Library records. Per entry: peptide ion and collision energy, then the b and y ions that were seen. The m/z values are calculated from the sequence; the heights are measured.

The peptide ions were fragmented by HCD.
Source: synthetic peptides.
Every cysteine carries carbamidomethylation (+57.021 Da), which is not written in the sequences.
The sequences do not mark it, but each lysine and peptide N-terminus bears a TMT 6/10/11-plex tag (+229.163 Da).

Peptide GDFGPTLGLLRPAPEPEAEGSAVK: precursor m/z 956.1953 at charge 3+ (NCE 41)
287.192 (12) "b1",
317.210 (2) "y4++",
376.276 (64) "y1",
402.219 (100) "b2",
475.344 (22) "y2",
546.381 (14) "y3",
549.287 (22) "b3",
558.809 (3) "y9++",
606.308 (33) "b4",
633.413 (8) "y4",
678.896 (9) "b11++",
690.435 (24) "y5",
703.361 (4) "b5",
727.422 (1) "b12++",
762.940 (3) "b13++",
804.409 (21) "b6",
811.467 (1) "b14++",
819.477 (9) "y6",
833.952 (1) "y14++",
875.988 (14) "b15++",
890.514 (15) "y7",
917.493 (13) "b7",
924.514 (1) "b16++",
974.514 (31) "b8",
989.036 (6) "b17++",
1019.557 (3) "y8",
1024.554 (2) "b18++",
1032.089 (1) "y18++",
1087.599 (15) "b9",
1089.076 (3) "b19++",
1116.610 (20) "y9",
1117.586 (9) "b20++",
1131.139 (3) "y20++",
1159.650 (4) "y21++",
1161.102 (5) "b21++",
1196.621 (3) "b22++",
1200.683 (6) "b10",
1233.184 (5) "y22++",
1245.652 (1) "y10",
1246.155 (1) "b23++",
1342.705 (5) "y11",
1413.742 (1) "y12",
1510.795 (5) "y13"

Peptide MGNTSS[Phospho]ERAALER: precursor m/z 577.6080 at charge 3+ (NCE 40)
175.119 (100) "y1",
304.162 (6) "y2",
358.214 (21) "y6++",
361.211 (13) "b1",
417.246 (10) "y3",
418.232 (15) "b2",
422.735 (10) "y7++",
488.283 (19) "y4",
532.275 (39) "b3",
559.320 (30) "y5",
633.323 (13) "b4",
720.355 (4) "b5"

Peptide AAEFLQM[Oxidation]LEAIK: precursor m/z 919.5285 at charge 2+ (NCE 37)
301.207 (44) "b1",
372.244 (37) "b2",
376.276 (100) "y1",
489.360 (36) "y2",
501.287 (88) "b3",
560.397 (56) "y3",
648.355 (81) "b4",
689.440 (31) "y4",
761.440 (60) "b5",
802.524 (25) "y5",
889.498 (53) "b6",
949.559 (3) "y6",
1036.533 (8) "b7",
1077.618 (3) "y7",
1149.618 (3) "b8",
1190.702 (2) "y8",
1278.660 (6) "b9",
1337.770 (2) "y9",
1349.697 (4) "b10",
1462.781 (2) "b11",
1466.813 (1) "y10"

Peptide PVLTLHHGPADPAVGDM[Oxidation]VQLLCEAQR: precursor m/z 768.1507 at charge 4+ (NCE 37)
175.119 (13) "y1",
303.178 (5) "y2",
374.215 (10) "y3",
426.291 (3) "b2",
445.787 (3) "b6++",
456.593 (9) "b11+++",
488.944 (6) "b12+++",
503.257 (7) "y4",
512.623 (6) "b13+++",
514.316 (8) "b7++",
539.375 (3) "b3",
542.827 (11) "b8++",
545.645 (2) "b14+++",
591.353 (1) "b9++",
602.995 (9) "b16+++",
626.872 (7) "b10++",
640.423 (4) "b4",
652.007 (4) "b17+++",
663.288 (31) "y5",
684.385 (84) "b11++",
732.912 (4) "b12++",
753.507 (9) "b5",
768.430 (100) "b13++",
776.372 (31) "y6",
817.964 (21) "b14++",
846.475 (4) "b15++",
889.456 (27) "y7",
890.566 (8) "b6",
903.989 (26) "b16++",
977.506 (7) "b17++",
1017.515 (19) "y8",
1027.041 (3) "b18++",
1027.625 (5) "b7",
1116.583 (6) "y9",
1367.763 (3) "b11"

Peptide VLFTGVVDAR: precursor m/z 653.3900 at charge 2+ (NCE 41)
175.119 (22) "y1",
246.156 (100) "y2",
329.239 (27) "b1",
361.183 (2) "y3",
442.323 (20) "b2",
460.251 (1) "y4",
589.391 (11) "b3",
616.341 (3) "y6",
690.439 (6) "b4",
717.389 (4) "y7",
747.460 (20) "b5",
846.529 (9) "b6",
864.457 (6) "y8",
945.597 (2) "b7",
977.541 (9) "y9",
1060.624 (6) "b8"